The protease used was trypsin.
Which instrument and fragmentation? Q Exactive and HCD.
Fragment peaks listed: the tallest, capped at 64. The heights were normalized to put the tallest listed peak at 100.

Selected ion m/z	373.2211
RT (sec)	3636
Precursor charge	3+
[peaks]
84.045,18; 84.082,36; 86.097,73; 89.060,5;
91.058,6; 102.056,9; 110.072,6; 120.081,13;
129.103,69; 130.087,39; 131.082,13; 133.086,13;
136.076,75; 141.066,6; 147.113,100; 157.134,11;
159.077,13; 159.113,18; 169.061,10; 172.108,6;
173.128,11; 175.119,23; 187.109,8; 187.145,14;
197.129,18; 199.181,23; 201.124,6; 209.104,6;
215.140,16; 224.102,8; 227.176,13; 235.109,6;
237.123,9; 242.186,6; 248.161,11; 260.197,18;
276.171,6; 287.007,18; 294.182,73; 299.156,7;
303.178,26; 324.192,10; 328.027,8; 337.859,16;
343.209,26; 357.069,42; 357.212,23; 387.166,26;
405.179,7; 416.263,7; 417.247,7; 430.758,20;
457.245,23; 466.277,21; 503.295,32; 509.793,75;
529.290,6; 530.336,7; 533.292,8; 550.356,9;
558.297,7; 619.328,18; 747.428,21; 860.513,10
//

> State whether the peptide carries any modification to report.
No modifications to list.

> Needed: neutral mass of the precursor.
The neutral mass is 1116.641 Da, from (m/z − 1.00728) × 3.

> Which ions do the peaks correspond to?
y1+ (147.113) | y2+ (248.161) | y5+ (619.328) | y6+ (747.428) | y7+ (860.513) | y7++ (430.758) | y8++ (466.277) | y9++ (509.793) | b2+ (187.109) | y1-H2O+ (129.103) | y1-NH3+ (130.087) | a2+ (159.113) | immonium E-H2O (84.045) | immonium K-NH3 (84.082) | immonium L/I (86.097) | immonium E (102.056)

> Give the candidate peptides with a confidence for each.
VSALKEEITK
Chance of being right: 0.99

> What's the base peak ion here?
The identity of the m/z 147.113 peak is y1+: the last residue (K), charge 1+.

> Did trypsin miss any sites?
1 left uncut: after K5.

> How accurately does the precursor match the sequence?
The computed m/z is 373.2203; the error is therefore +2.2 ppm.

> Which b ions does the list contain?
b2.